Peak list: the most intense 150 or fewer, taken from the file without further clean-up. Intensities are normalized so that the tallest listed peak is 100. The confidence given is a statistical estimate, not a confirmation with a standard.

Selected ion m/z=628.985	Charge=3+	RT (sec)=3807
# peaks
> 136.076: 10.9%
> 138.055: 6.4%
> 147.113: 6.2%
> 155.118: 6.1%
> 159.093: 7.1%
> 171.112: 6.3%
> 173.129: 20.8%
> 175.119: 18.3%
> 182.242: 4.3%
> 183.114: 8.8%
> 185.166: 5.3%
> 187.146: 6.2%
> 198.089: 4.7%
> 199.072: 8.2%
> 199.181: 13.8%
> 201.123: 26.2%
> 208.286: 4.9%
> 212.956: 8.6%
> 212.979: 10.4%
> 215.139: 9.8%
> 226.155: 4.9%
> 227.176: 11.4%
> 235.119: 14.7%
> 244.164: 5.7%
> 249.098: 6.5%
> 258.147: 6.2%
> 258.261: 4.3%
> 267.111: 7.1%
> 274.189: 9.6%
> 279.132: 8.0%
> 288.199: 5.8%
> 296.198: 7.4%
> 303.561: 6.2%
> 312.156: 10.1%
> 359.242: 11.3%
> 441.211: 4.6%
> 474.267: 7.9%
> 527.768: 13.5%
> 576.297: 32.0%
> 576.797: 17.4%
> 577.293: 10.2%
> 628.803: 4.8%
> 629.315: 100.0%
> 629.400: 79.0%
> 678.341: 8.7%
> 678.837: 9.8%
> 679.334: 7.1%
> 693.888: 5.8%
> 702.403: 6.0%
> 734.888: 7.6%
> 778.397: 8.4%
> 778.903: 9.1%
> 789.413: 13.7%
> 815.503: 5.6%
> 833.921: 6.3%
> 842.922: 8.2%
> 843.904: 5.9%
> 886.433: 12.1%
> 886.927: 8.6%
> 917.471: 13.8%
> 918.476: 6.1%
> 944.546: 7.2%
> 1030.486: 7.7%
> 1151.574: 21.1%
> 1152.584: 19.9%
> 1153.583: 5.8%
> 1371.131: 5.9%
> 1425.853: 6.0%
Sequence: LSESLGFPHQSLDDALR, 99%
Formula: C82H129N23O28 | Matched intensity: 46% | Backbone bonds with an ion: 13 of 16 | Species: Bos taurus | Precursor neutral mass: 1883.933 Da
Matched peaks: LG internal = 171.112 | a2 = 173.129 | y1 = 175.119 | b2-H2O = 183.114 | b2 = 201.123 | PH internal = 235.119 | SLG internal = 258.147 | y2 = 288.199 | b3-H2O = 312.156 | y3 = 359.242 | y4 = 474.267 | y9^2 = 527.768 | y10^2 = 576.297 | y10^2+i = 576.797 | y10^2+2i = 577.293 | y12^2 = 678.341 | y12^2+i = 678.837 | y12^2+2i = 679.334 | y13^2 = 734.888 | y14^2 = 778.397 | y14^2+i = 778.903 | y7 = 789.413 | y15-H2O^2 = 833.921 | y15^2 = 842.922 | y16^2 = 886.433 | y8 = 917.471 | y8+i = 918.476 | y10 = 1151.574 | y10+i = 1152.584 | y10+2i = 1153.583

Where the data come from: The sample material stems from Bos taurus. The sample: strain: German Holstein; material: kidney cortex and medulla; medium: total mixed ration, 15% crude protein. Protease used: trypsin. Instrument = Q Exactive HF.